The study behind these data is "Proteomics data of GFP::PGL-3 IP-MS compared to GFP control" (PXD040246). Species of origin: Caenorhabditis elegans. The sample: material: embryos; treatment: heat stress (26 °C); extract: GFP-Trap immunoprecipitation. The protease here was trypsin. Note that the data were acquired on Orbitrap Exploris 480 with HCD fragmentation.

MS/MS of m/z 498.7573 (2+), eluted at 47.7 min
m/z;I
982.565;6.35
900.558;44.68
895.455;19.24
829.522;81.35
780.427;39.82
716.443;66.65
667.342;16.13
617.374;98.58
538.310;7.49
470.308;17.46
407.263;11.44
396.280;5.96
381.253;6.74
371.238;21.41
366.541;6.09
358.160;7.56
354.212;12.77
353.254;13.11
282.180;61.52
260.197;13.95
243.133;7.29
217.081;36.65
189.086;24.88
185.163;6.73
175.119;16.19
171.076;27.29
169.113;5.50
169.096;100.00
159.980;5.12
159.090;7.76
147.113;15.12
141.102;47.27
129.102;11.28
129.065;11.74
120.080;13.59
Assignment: TDLEMFLK, almost certain, 99%
Monoisotopic mass: 995.4998 Da
Mass error: +0.3 ppm
Intensity explained: 24%
Backbone bonds with an ion: 7 of 7
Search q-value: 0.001
Residues whose order the peaks leave open: none
Fragment ions: 120.080 = immonium F, 129.102 = y1-H2O, 147.113 = y1, 189.086 = a2, 217.081 = b2, 260.197 = y2, 358.160 = internal DLE, 407.263 = y3, 538.310 = y4, 667.342 = y5, 780.427 = y6, 895.455 = y7